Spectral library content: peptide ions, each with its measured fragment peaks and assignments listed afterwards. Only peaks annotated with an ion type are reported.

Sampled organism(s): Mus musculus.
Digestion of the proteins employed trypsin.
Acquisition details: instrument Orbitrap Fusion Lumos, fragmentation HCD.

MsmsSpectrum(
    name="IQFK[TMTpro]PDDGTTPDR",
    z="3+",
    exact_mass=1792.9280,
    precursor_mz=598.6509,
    peaks={973.4241: (100, "y9"), 305.2145: (84, "whole tag"), 242.1502: (74, "b2"), 646.3165: (66, "y6"), 175.1192: (49, "y1"), 761.3426: (41, "y7"), 225.1236: (27, "b2-NH3"), 370.1725: (23, "y3-NH3"), 777.3983: (19, "y11^2 isotope"), 387.1993: (18, "y3"), 876.3700: (17, "y8"), 776.9001: (16, "y11^2"), 703.3674: (8, "y10^2"), 955.4094: (8, "y9-H2O"), 120.0808: (7, "imm. F"), 487.2134: (7, "y9^2"), 389.2169: (7, "b3"), 708.4379: (7, "internal-QFK[TMTpro]"), 589.2936: (6, "y5")}
)
Probability: 99%

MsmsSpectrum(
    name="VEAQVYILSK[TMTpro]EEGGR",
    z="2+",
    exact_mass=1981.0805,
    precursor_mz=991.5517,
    peaks={229.1185: (100, "b2"), 1455.8145: (93, "y10"), 1179.6671: (88, "y8"), 1066.5812: (71, "y7"), 1292.7513: (60, "y9"), 428.2140: (51, "b4"), 300.1559: (46, "b3"), 1554.8822: (46, "y11"), 200.1033: (35, "internal-AQ"), 877.4911: (33, "y13^2"), 289.1620: (33, "y3"), 201.1236: (31, "a2"), 418.2043: (23, "y4"), 728.4056: (21, "y10^2"), 527.2842: (19, "b5"), 299.1720: (19, "internal-AQV"), 329.1453: (18, "internal-EAQ"), 311.1350: (18, "internal-EAQ-H2O"), 1162.6429: (16, "y8-NH3"), 979.5488: (13, "y6"), 547.2469: (13, "y5"), 101.0709: (13, "imm. Q"), 777.9460: (11, "y11^2"), 410.2047: (11, "b4-H2O"), 646.8792: (11, "y9^2"), 263.1394: (11, "internal-VY"), 175.1191: (11, "y1"), 228.1347: (11, "internal-QV"), 1438.7865: (10, "y10-NH3"), 841.9757: (10, "y12^2"), 942.0098: (10, "y14^2"), 400.2201: (10, "a4"), 533.7956: (8, "y7^2"), 690.3476: (8, "b6"), 462.2351: (8, "internal-AQVY"), 277.1555: (7, "internal-YI"), 305.2158: (6, "whole tag"), 391.1962: (6, "internal-QVY"), 1275.7225: (6, "y9-NH3"), 499.2895: (6, "a5")}
)
Probability: 99%

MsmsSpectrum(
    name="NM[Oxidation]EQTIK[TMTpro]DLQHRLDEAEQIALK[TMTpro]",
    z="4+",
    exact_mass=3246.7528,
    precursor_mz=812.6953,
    peaks={451.3203: (100, "y1"), 635.4417: (80, "y3"), 564.4046: (68, "y2"), 791.4016: (20, "b17^3"), 834.0848: (17, "b18^3"), 748.5271: (17, "y4"), 262.0859: (16, "b2"), 305.2147: (15, "whole tag"), 1186.5966: (10, "b17^2"), 1250.6256: (10, "b18^2"), 101.0709: (8, "imm. Q"), 110.0712: (7, "imm. H"), 928.0141: (6, "y13^2"), 724.7049: (5, "b15^3"), 548.3370: (5, "internal-K[TMTpro]D"), 1022.0359: (5, "b14^2"), 391.1276: (5, "b3"), 661.4206: (4, "internal-IK[TMTpro]D"), 198.0869: (4, "b2-CH4SO"), 964.5201: (4, "b13^2")}
)
Probability: 99%